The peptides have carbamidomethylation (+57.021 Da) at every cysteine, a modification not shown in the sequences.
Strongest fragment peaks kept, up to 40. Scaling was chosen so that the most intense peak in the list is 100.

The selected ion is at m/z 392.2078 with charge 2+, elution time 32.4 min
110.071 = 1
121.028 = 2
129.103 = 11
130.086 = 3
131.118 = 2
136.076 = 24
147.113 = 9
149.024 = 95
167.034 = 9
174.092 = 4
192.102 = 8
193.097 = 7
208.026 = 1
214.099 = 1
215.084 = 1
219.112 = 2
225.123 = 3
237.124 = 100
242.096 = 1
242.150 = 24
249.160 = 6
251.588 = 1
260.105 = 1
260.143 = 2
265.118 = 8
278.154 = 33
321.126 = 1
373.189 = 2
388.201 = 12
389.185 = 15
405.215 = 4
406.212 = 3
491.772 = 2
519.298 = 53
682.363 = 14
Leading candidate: TYLQMK
Assignment confidence: high, 99%
Calculated monoisotopic mass: 782.3997 Da | Share of listed intensity explained: 68% | Taxon: Homo sapiens
Labelled peaks:
y1-H2O: 129.103
y1-NH3: 130.086
immonium Y: 136.076
y1: 147.113
a2: 237.124
internal-LQ: 242.150
internal-QM: 260.105
y2-H2O: 260.143
b2: 265.118
y2: 278.154
internal-LQM: 373.189
y3-H2O: 388.201
y3-NH3: 389.185
internal-YLQ: 405.215
y3: 406.212
y4: 519.298
y5: 682.363

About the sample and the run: The origin of the sample is Homo sapiens. Protein cleavage by trypsin. Method used for fragmentation: HCD.